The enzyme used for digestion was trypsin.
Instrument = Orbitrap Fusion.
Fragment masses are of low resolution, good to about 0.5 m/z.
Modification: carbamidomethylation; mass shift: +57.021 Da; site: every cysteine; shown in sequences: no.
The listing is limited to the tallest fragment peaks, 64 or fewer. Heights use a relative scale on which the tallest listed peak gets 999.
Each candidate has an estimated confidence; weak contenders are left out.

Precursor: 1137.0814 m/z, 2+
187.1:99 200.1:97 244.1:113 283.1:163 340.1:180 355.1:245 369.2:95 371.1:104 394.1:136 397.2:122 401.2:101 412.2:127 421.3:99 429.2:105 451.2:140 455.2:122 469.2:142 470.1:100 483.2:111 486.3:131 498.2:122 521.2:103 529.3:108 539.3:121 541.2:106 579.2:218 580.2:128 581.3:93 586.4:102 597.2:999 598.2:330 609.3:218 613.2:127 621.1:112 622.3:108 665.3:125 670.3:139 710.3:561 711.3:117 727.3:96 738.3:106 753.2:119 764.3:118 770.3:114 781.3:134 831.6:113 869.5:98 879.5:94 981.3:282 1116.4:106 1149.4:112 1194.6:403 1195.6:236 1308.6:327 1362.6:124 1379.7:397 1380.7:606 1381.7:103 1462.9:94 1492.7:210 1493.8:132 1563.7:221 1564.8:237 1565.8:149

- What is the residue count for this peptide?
  Its length is 21 residues.

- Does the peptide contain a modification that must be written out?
  Reportable modification: yes; cyclisation to pyroglutamate on the N-terminus.

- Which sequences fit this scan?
  (-17.03)-QGGENQIAIANPLFVEYSALR
Conf.: 99%

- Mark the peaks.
  355.1 [b4] | 451.2 [b5-H2O] | 469.2 [b5] | 579.2 [b6-H2O] | 597.2 [b6] | 598.2 [b6 isotope] | 609.3 [y5] | 710.3 [b7] | 711.3 [b7 isotope] | 738.3 [y6] | 764.3 [b8-NH3] | 781.3 [b8] | 1194.6 [y10] | 1195.6 [y10 isotope] | 1308.6 [y11] | 1379.7 [y12] | 1492.7 [y13] | 1493.8 [y13 isotope] | 1563.7 [y14] | 1564.8 [y14 isotope]

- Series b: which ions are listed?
  b4, b5, b6, b7 and b8.

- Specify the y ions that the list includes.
  y5, y6, y10, y11, y12, y13 and y14.

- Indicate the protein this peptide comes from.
  Phenylalanine--tRNA ligase beta subunit (pheT, Q113M0), residues 545 to 565.

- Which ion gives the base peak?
  At m/z 597.2: b6, corresponding to the first 6 residues (QGGENQ), charge 1+.